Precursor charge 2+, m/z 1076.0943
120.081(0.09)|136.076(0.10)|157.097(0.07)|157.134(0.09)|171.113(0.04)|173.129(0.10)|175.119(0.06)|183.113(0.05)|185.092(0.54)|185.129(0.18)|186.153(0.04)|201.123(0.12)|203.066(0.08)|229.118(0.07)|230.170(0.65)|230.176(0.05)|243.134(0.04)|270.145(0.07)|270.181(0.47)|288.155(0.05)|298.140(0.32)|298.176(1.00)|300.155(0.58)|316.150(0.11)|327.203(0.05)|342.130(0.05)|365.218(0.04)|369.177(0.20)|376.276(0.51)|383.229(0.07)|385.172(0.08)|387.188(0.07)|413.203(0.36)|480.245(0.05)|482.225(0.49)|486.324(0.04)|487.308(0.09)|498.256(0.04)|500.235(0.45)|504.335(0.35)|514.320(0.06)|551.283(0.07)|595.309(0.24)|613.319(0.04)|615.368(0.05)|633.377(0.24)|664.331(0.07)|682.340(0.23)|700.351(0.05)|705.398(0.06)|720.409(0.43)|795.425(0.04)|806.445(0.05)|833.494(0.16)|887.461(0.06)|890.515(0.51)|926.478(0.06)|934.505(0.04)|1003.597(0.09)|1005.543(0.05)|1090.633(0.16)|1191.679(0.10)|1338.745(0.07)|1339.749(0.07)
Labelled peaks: 376.276 is y_1, 504.335 is y_2, 633.377 is y_3, 720.409 is y_4, 833.494 is y_5, 890.515 is y_6, 1003.597 is y_7, 1090.633 is y_8, 1191.679 is y_9, 1338.745 is y_10, 185.092 is b_2, 298.176 is b_3, 413.203 is b_4, 500.235 is b_5, 613.319 is b_6, 700.351 is b_7, 486.324 is y_2-H2O, 487.308 is y_2-NH3, 615.368 is y_3-H2O, 482.225 is b_5-H2O, 595.309 is b_6-H2O, 682.340 is b_7-H2O, 795.425 is b_8-H2O, 157.097 is a_2, 270.181 is a_3, 157.134 is internal-AL-CO, 171.113 is internal-LG, 173.129 is internal-SL-CO, 183.113 is internal-SL-H2O, 185.129 is internal-AL, 201.123 is internal-SL, 203.066 is internal-DS, 229.118 is internal-LD, 270.145 is internal-SLS-H2O, 288.155 is internal-SLS, 298.140 is internal-LDS-H2O, 300.155 is internal-ALD, 316.150 is internal-LDS, 387.188 is internal-ALDS, 120.081 is imm(F), 230.170 is cleaved tag, 1339.749 is y_10 13C
Best hit: [Acetyl]-AALDSLSLFTSLGLSEQK[TMT6plex]
Assignment confidence: very strong, 99%
Lower-ranked matches: none close
PTMs: acetylation on the N-terminus and a TMT 6/10/11-plex tag on K18 | Chemical formula: C93[13C]4H160N21[15N]O32 | Theoretical neutral mass: 2150.1674 Da | Precursor error: +3.1 ppm | Cleavages seen: 16 of 17 | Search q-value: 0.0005 | Source protein: Glutamine--tRNA ligase (QARS1, P47897) | Residues: 2-19 | Protein's organism: Homo sapiens | Residues the ladder does not order: A1-A2

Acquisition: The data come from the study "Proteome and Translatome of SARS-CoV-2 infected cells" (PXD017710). This one is from Homo sapiens. Sample conditions: run type: fraction series; material: cells; fraction: 5. The protein sample was treated with trypsin for digestion. The instrument was Q Exactive HF, and the fragmentation method was HCD.